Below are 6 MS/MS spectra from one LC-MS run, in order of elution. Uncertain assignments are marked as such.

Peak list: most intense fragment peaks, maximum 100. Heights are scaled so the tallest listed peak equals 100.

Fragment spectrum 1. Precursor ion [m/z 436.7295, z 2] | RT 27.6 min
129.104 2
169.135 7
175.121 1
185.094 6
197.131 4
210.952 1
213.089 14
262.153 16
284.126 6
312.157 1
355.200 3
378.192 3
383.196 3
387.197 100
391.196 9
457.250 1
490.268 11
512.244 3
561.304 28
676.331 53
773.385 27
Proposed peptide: VPDAVESR
Conf.: 99%
Also possible: none
Ions assigned: 169.135 -> a2, 175.121 -> y1, 185.094 -> internal PD-CO, 197.131 -> b2, 213.089 -> internal PD, 262.153 -> y2, 284.126 -> internal PDA, 312.157 -> b3, 355.200 -> a4, 378.192 -> y7-H2O²⁺, 383.196 -> b4, 387.197 -> y7²⁺, 391.196 -> y3, 490.268 -> y4, 561.304 -> y5, 676.331 -> y6, 773.385 -> y7

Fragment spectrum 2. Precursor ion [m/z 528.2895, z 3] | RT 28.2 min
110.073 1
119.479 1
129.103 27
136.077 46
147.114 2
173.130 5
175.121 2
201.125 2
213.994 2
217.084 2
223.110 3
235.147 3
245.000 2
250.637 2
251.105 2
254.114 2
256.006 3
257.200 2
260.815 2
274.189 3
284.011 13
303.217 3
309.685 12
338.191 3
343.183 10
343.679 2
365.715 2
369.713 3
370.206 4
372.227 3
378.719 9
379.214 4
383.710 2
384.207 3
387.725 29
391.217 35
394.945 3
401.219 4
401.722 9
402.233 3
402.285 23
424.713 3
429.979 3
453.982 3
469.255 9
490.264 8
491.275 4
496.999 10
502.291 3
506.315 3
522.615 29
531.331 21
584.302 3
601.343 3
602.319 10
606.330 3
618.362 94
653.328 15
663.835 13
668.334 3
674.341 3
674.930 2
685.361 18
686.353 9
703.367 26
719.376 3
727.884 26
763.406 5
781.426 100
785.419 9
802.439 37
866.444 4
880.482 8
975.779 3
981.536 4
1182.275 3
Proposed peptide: KKDTETVYSEVRK
Conf.: 99%
Also possible: none
Ions assigned: 129.103 -> b2²⁺, 136.077 -> Y immonium, 147.114 -> y1, 173.130 -> internal TV-CO, 201.125 -> internal TV, 217.084 -> internal DT, 223.110 -> internal YS-CO, 251.105 -> internal YS, 257.200 -> b2, 303.217 -> y2, 309.685 -> y5²⁺, 343.183 -> b6-H2O²⁺, 372.227 -> b3, 391.217 -> y6²⁺, 401.722 -> b7²⁺, 402.285 -> y3, 491.275 -> y8²⁺, 522.615 -> prec-NH3³⁺, 531.331 -> y4, 584.302 -> b5-H2O, 602.319 -> b5, 618.362 -> y5, 663.835 -> y11²⁺, 685.361 -> b6-H2O, 703.367 -> b6, 719.376 -> y12-NH3²⁺, 727.884 -> y12²⁺, 781.426 -> y6, 802.439 -> b7, 981.536 -> y8

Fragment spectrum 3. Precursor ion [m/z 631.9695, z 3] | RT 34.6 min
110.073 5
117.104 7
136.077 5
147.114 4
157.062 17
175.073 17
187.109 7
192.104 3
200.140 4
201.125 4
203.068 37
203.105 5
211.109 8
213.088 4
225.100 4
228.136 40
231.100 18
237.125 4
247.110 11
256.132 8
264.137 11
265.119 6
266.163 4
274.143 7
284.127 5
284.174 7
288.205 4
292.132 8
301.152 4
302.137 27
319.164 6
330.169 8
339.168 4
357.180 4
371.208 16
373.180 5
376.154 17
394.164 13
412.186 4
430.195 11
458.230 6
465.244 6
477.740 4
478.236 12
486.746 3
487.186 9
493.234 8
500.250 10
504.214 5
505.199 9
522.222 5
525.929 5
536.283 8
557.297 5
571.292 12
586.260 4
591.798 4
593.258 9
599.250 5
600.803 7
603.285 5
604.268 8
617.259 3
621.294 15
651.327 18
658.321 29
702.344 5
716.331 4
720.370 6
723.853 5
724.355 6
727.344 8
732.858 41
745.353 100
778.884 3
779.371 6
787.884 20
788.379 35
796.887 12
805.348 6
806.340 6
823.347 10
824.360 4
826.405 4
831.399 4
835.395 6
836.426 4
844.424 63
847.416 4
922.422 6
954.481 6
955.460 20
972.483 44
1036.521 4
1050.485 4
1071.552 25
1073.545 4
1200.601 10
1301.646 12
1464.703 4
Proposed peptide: SDVQYTEVQVSSAESHK
Conf.: 99%
Also possible: none
Ions assigned: 110.073 -> H immonium, 136.077 -> Y immonium, 147.114 -> y1, 175.073 -> a2, 187.109 -> internal VS, 200.140 -> internal VQ-CO, 203.068 -> b2, 203.105 -> internal TE-CO, 213.088 -> internal TE-H2O, 225.100 -> internal SH, 228.136 -> internal VQ, 231.100 -> internal TE, 237.125 -> internal YT-CO, 247.110 -> internal YT-H2O, 264.137 -> internal QY-CO, 265.119 -> internal YT, 266.163 -> y2-H2O, 274.143 -> a3, 284.127 -> b3-H2O, 284.174 -> y2, 292.132 -> internal QY, 302.137 -> b3, 330.169 -> internal TEV, 339.168 -> internal EVQ-H2O, 357.180 -> internal EVQ, 371.208 -> y3, 373.180 -> y7²⁺, 376.154 -> internal YTE-H2O, 394.164 -> internal YTE, 412.186 -> b4-H2O, 430.195 -> b4, 458.230 -> internal TEVQ, 477.740 -> y9-H2O²⁺, 478.236 -> y9-NH3²⁺, 486.746 -> y9²⁺, 493.234 -> internal YTEV, 500.250 -> y4, 522.222 -> internal QYTE, 536.283 -> y10²⁺, 571.292 -> y5, 591.798 -> y11-H2O²⁺, 593.258 -> b5, 600.803 -> y11²⁺, 651.327 -> y12²⁺, 658.321 -> y6, 723.853 -> y13-H2O²⁺, 724.355 -> y13-H2O²⁺ 13C, 727.344 -> y7-H2O, 732.858 -> y13²⁺, 745.353 -> y7, 787.884 -> y14-H2O²⁺, 788.379 -> y14-NH3²⁺, 796.887 -> y14²⁺, 805.348 -> b7-H2O, 823.347 -> b7, 826.405 -> y8-H2O, 844.424 -> y8, 922.422 -> b8, 954.481 -> y9-H2O, 955.460 -> y9-NH3, 972.483 -> y9, 1050.485 -> b9, 1071.552 -> y10, 1200.601 -> y11, 1301.646 -> y12, 1464.703 -> y13

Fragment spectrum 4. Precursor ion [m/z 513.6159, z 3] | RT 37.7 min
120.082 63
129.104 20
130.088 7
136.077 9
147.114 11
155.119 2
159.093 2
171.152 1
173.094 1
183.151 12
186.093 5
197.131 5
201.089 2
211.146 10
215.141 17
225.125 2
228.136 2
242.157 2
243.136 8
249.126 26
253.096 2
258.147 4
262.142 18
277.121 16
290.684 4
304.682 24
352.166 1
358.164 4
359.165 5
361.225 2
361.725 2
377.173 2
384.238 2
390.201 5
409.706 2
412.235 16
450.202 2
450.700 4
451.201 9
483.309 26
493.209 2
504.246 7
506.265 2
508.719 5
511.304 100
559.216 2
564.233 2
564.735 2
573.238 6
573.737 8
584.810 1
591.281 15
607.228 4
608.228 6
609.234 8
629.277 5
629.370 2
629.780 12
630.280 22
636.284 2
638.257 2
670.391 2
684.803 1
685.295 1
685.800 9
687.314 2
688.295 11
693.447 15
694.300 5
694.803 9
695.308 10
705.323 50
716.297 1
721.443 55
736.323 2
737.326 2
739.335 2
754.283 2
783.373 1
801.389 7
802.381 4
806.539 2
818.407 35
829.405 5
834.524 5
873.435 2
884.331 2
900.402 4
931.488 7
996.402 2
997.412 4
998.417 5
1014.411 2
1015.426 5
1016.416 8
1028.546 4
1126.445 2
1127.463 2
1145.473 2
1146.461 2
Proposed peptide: SRPAVPLLNSNNEK
Conf.: 99%
Also possible: none
Ions assigned: 129.104 -> y1-H2O, 130.088 -> y1-NH3, 147.114 -> y1, 183.151 -> internal PL-CO, 197.131 -> internal VP, 211.146 -> internal PL, 228.136 -> internal LN, 258.147 -> y2-H2O, 304.682 -> b6²⁺, 361.225 -> b7²⁺, 384.238 -> a4, 390.201 -> y3, 409.706 -> y7²⁺, 412.235 -> b4, 483.309 -> a5, 504.246 -> y4, 506.265 -> y9-NH3²⁺, 511.304 -> b5, 591.281 -> y5, 687.314 -> y6-H2O, 688.295 -> y6-NH3, 693.447 -> a7, 705.323 -> y6, 721.443 -> b7, 818.407 -> y7, 834.524 -> b8, 931.488 -> y8, 1028.546 -> y9

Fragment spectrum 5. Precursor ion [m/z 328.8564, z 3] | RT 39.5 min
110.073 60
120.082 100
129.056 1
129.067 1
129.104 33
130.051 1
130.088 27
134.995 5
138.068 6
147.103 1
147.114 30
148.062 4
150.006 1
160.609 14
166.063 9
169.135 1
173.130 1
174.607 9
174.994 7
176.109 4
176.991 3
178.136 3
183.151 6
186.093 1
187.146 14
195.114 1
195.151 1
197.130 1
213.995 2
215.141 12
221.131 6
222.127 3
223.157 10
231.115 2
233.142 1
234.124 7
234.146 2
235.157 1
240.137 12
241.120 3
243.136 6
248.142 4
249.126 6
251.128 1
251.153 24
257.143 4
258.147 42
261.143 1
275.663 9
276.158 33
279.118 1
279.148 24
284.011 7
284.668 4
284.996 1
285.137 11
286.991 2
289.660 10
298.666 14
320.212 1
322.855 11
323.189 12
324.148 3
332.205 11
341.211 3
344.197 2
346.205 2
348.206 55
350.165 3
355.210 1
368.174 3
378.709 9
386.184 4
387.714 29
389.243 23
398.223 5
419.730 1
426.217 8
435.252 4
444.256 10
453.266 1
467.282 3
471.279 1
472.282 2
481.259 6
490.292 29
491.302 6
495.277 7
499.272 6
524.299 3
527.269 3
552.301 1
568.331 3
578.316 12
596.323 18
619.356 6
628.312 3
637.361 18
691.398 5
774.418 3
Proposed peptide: PIHFTIEK
Conf.: 99%
Also possible: none
Ions assigned: 110.073 -> H immonium, 120.082 -> F immonium, 129.104 -> y1-H2O, 130.088 -> y1-NH3, 147.114 -> y1, 174.607 -> b3²⁺, 183.151 -> a2, 187.146 -> internal TI-CO, 197.130 -> internal TI-H2O, 215.141 -> internal TI, 221.131 -> internal FT-CO, 223.157 -> internal IH-CO, 231.115 -> internal FT-H2O, 243.136 -> internal IE, 248.142 -> b4²⁺, 249.126 -> internal FT, 251.153 -> internal IH, 257.143 -> internal HF-CO, 258.147 -> y2-H2O, 276.158 -> y2, 285.137 -> internal HF, 289.660 -> b5-H2O²⁺, 298.666 -> b5²⁺, 320.212 -> a3, 322.855 -> prec-H2O³⁺, 323.189 -> prec-H2O³⁺ 13C, 346.205 -> b6-H2O²⁺, 348.206 -> b3, 355.210 -> b6²⁺, 368.174 -> internal HFT-H2O, 378.709 -> y6-H2O²⁺, 386.184 -> internal HFT, 387.714 -> y6²⁺, 389.243 -> y3, 398.223 -> internal IHF, 419.730 -> b7²⁺, 435.252 -> y7-H2O²⁺, 444.256 -> y7²⁺, 467.282 -> a4, 472.282 -> y4-H2O, 490.292 -> y4, 495.277 -> b4, 499.272 -> internal IHFT, 568.331 -> a5, 578.316 -> b5-H2O, 596.323 -> b5, 619.356 -> y5-H2O, 637.361 -> y5, 691.398 -> b6-H2O, 774.418 -> y6

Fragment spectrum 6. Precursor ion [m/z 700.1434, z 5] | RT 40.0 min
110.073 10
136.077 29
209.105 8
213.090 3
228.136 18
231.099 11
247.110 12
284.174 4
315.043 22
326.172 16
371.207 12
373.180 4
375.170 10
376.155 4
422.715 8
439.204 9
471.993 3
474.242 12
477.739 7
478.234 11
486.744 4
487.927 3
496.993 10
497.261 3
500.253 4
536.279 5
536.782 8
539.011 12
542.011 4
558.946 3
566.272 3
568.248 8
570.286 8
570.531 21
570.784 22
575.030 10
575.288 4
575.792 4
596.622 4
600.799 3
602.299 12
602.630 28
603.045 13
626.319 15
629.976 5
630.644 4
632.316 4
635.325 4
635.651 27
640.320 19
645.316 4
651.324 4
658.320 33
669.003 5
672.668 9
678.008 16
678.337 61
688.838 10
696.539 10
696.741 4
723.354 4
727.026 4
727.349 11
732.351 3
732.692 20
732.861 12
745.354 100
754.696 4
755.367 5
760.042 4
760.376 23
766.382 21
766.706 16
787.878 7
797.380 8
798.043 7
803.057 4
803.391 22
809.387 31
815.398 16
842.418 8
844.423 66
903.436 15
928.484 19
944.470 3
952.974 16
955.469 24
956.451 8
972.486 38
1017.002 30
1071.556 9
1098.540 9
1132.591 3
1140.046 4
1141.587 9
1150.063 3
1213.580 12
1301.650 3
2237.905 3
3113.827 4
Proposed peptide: HAMKPINDN(+0.98)KEPLNSDVQYTEVQVSSAESHK
Conf.: 50%
Also possible: HAMKPIN(+0.98)DNKEPLNSDVQYTEVQVSSAESHK [50%]
Ions assigned (first sequence): 110.073 -> H immonium, 136.077 -> Y immonium, 209.105 -> b2, 213.090 -> internal TE-H2O, 228.136 -> internal IN, 231.099 -> internal TE, 284.174 -> y2, 371.207 -> y3, 373.180 -> y7²⁺, 422.715 -> y8²⁺, 477.739 -> y9-H2O²⁺, 478.234 -> y9-NH3²⁺, 486.744 -> y9²⁺, 497.261 -> b13³⁺, 500.253 -> y4, 536.279 -> y10²⁺, 575.792 -> b10²⁺, 600.799 -> y11²⁺, 602.630 -> b16³⁺, 626.319 -> internal PLNSDV, 632.316 -> y28⁵⁺, 635.651 -> b17³⁺, 640.320 -> b11²⁺, 651.324 -> y12²⁺, 658.320 -> y6, 678.337 -> b18³⁺, 688.838 -> b12²⁺, 696.539 -> prec-H2O⁵⁺, 696.741 -> prec-NH3⁵⁺, 727.349 -> y7-H2O, 732.692 -> b19³⁺, 732.861 -> y13²⁺, 745.354 -> y7, 766.382 -> b20³⁺, 787.878 -> y14-H2O²⁺, 809.387 -> b21³⁺, 842.418 -> b22³⁺, 844.423 -> y8, 903.436 -> b16²⁺, 944.470 -> b17-NH3²⁺, 952.974 -> b17²⁺, 955.469 -> y9-NH3, 972.486 -> y9, 1017.002 -> b18²⁺, 1071.556 -> y10, 1098.540 -> b19²⁺, 1140.046 -> b20-H2O²⁺, 1213.580 -> b21²⁺, 1301.650 -> y12

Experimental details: organism=Homo sapiens. How were the ions fragmented? By HCD.